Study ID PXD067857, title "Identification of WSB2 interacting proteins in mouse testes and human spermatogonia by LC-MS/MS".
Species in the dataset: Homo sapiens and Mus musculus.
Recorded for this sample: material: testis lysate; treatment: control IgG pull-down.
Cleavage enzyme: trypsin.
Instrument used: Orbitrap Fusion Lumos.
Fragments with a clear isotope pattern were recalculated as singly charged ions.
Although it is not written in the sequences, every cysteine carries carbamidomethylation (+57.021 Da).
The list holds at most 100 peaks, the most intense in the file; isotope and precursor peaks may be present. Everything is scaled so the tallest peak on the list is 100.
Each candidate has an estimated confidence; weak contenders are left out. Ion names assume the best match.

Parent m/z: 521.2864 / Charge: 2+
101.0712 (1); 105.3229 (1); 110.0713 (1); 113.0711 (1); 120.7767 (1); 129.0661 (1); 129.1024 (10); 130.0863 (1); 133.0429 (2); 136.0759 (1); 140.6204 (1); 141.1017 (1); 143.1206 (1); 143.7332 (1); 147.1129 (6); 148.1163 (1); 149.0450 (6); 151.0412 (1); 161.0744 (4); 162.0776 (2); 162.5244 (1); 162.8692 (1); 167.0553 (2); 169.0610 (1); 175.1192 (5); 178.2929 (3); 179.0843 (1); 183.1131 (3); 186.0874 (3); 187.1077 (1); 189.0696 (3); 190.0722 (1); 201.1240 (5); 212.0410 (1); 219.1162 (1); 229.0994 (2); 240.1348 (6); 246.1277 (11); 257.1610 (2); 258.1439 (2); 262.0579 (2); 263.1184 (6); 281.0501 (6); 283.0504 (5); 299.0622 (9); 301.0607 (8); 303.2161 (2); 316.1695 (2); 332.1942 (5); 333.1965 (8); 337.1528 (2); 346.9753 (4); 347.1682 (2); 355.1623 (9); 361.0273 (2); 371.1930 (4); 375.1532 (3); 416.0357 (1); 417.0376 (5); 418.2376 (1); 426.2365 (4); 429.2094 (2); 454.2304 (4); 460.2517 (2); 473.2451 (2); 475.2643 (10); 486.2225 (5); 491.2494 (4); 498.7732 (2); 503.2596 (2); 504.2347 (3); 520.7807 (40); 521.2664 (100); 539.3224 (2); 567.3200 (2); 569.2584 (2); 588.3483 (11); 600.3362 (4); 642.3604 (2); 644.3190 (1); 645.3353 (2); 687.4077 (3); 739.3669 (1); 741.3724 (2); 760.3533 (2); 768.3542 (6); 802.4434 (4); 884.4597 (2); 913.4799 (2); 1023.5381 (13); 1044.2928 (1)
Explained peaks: 147.1129 (y1 +K) | 303.2161 (y2 +R) | 418.2376 (y3 +D) | 475.2643 (y4 +G) | 588.3483 (y5 +L) | 802.4434 (y7 +DV) | 240.1348 (b2 +(-17.03)-QK) | 355.1623 (b3 +D) | 454.2304 (b4 +V) | 567.3200 (b5 +L) | 739.3669 (b7 +GD) | 129.1024 (y1-H2O) | 130.0863 (y1-NH3) | 337.1528 (b3-H2O) | 426.2365 (a4) | 539.3224 (a5) | 101.0712 (imm Q) | 148.1163 (y1 iso1)
Proposed peptides:
1. (-17.03)-QKDVLGDRK | 99%
Modified residues: cyclisation to pyroglutamate on the N-terminus | Formula: C44H76N14O15 | Calculated monoisotopic mass: 1040.5615 Da | Error: -3.1 ppm | Species: Mus musculus | Residues whose order the peaks leave open: Q1-K2